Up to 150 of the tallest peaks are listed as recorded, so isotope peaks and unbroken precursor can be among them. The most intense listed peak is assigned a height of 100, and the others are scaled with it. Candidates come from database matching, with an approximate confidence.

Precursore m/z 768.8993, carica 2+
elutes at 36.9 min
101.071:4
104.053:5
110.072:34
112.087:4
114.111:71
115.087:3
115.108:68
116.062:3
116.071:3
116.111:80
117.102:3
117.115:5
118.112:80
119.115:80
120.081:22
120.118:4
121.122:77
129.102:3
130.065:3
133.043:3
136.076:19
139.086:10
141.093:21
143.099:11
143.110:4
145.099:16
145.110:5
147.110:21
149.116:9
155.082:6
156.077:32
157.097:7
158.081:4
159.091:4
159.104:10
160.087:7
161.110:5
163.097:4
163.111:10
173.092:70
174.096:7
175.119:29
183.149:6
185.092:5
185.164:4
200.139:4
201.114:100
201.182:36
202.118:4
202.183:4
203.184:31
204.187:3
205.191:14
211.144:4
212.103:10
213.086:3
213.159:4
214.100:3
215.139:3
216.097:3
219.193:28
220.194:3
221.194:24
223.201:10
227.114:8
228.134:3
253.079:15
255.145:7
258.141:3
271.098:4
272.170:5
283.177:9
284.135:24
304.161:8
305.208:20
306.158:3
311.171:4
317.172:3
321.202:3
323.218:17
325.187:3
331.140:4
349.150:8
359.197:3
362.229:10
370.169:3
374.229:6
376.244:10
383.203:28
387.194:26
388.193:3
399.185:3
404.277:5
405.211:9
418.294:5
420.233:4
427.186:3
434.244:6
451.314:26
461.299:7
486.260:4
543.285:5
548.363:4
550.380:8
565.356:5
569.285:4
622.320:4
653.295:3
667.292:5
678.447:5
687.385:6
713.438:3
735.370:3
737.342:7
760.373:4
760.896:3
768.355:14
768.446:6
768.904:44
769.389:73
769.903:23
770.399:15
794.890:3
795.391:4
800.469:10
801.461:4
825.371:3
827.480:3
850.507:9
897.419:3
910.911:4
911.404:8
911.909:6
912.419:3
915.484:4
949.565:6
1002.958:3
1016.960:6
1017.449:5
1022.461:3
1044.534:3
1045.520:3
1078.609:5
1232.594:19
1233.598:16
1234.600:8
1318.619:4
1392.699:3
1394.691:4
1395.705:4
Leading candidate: (itraq8)-GMEDLTGGSIPR (0.65) / other (0.35)
Peak assignments: 104.053 -> imm. M | 112.087 -> imm. R-NH3 | 114.111 -> reporter ion | 115.108 -> reporter ion | 116.111 -> reporter ion | 117.102 -> reporter ion | 117.115 -> reporter ion | 118.112 -> reporter ion | 119.115 -> reporter ion | 120.118 -> reporter ion | 121.122 -> reporter ion | 175.119 -> y1 | 255.145 -> y2-NH3 | 272.170 -> y2 | 362.229 -> b1 | 622.320 -> b3 | 687.385 -> y7 | 737.342 -> b4 | 768.904 -> precursor++ | 800.469 -> y8 | 915.484 -> y9 | 1044.534 -> y10

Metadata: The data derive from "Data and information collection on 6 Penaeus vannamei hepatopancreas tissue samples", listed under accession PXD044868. The sample under study is from Penaeus vannamei. Sample conditions: material: hepatopancreas; treatment: white spot syndrome virus infection; time: 12 h post infection. For digestion, trypsin was used. Run on Q Exactive HF.